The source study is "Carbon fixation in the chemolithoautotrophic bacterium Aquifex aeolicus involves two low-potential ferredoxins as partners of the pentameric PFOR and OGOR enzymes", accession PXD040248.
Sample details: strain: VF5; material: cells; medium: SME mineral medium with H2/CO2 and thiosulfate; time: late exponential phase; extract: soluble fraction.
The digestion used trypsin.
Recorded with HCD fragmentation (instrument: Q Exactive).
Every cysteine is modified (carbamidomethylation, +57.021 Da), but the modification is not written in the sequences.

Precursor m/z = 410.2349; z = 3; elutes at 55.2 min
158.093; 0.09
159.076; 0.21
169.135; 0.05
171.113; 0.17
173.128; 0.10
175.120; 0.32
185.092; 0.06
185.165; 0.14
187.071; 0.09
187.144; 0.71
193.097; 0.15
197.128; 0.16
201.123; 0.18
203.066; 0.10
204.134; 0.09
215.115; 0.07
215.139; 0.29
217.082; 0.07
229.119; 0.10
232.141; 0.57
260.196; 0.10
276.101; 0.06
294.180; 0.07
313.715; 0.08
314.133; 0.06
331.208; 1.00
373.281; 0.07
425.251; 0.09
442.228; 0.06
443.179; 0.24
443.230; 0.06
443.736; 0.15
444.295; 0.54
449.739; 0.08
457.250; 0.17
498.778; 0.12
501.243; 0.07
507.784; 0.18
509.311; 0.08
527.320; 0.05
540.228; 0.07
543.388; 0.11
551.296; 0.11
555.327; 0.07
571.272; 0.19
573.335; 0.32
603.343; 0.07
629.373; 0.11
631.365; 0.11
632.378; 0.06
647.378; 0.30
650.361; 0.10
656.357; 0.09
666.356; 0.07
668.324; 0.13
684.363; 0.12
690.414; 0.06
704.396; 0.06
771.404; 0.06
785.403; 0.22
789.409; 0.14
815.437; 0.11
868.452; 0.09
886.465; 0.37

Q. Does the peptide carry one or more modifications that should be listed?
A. None.

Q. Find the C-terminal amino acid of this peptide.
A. Arginine, R.

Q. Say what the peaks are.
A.
175.12 y1
232.14 y2
331.21 y3
444.30 y4
573.34 y5
789.41 y7
886.47 y8
443.74 y8^2
507.78 y9^2
215.14 b2
527.32 b5
656.36 b6
785.40 b7
158.09 y1-17
215.12 y2-17
555.33 y5-18
684.36 y6-18
771.40 y7-18
868.45 y8-18
498.78 y9-18^2
197.13 b2-18
509.31 b5-18
187.14 a2
185.09 int(PS)
217.08 int(SE)
314.13 int(PSE)
442.23 int(KPSE)
443.18 int(PSEE)

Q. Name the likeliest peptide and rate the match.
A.
- TLKPSEELVGR (high, 99%)

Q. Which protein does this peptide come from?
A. Alkyl hydroperoxide reductase C (ahpC1, O66779), residues 194 to 204.

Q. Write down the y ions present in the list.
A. y1, y2, y3, y4, y5, y7, y8 and y9.

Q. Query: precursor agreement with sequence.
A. Using the theoretical m/z of 410.2347, one obtains an error of +0.5 ppm.